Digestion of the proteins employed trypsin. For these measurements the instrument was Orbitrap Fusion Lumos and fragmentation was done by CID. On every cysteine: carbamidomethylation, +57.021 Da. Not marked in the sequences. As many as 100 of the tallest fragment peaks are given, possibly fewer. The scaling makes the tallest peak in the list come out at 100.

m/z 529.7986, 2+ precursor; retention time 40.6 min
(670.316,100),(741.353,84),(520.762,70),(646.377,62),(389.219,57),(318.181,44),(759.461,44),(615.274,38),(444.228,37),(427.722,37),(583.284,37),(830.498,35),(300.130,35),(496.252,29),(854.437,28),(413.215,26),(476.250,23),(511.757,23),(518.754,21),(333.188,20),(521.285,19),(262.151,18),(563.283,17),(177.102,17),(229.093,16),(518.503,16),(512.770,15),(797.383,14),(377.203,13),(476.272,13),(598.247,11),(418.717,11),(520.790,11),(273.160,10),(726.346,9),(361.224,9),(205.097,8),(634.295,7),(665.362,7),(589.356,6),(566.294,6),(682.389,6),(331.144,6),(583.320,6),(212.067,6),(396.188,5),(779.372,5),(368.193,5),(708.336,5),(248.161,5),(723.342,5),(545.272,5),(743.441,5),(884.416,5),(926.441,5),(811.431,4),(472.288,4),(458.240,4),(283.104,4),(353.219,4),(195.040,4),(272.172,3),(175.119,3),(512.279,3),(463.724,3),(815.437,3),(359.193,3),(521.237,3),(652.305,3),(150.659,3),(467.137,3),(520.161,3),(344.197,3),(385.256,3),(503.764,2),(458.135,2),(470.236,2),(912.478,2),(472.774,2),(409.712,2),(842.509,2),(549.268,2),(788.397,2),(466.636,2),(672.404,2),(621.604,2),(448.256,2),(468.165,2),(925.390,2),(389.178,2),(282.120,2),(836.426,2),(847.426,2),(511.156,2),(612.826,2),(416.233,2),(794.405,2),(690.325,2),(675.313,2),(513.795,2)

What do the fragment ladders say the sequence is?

The precursor ion at m/z 529.7986 carries charge 2+, so its neutral mass is 1057.583 Da.

Starting from water plus a proton (19.018), the y series reads from the C-terminus:
y2 248.161: +229.143 = tentatively K + T, order unknown
y3 377.203: +129.042 = E
y4 476.272: +99.069 = V
y5 589.356: +113.084 = L/I
y6 646.377: +57.021 = G
y7 759.461: +113.084 = L/I
y8 830.498: +71.037 = A
Between the last y ion and the whole peptide (MH+): 228.09 = tentatively D + L/I, or E + V, or M + P, or N + N, order unknown

b fragments, read from the N-terminus, starting with one proton (1.007):
b2 229.093: +228.086 = tentatively M + P, or N + N, order unknown
b3 300.130: +71.037 = A
b4 413.215: +113.085 = L/I
b5 470.236: +57.021 = G
b6 583.320: +113.084 = L/I
b7 682.389: +99.069 = V
b8 811.431: +129.042 = E
b9 912.478: +101.047 = T
Remainder from the last b ion to MH+ minus water: 128.10 = K

These steps get as far as <gap 228.086>ALGLVETK, leaving the gaps open. Any L could be I.

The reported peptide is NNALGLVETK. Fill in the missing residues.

228.086: NN, 228.086 by calculation
Whole peptide: calculated 1057.577 Da, measured 1057.583.

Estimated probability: 90%
Explained peaks:
212.067,b2-NH3
229.093,b2
248.161,y2
282.120,b3-H2O
283.104,b3-NH3
300.130,b3
359.193,y3-H2O
377.203,y3
396.188,b4-NH3
413.215,b4
470.236,b5
472.774,y9^2
476.272,y4
520.790,prec-H2O^2
521.285,prec-NH3^2
566.294,b6-NH3
583.320,b6
589.356,y5
646.377,y6
665.362,b7-NH3
682.389,b7
759.461,y7
794.405,b8-NH3
811.431,b8
830.498,y8
912.478,b9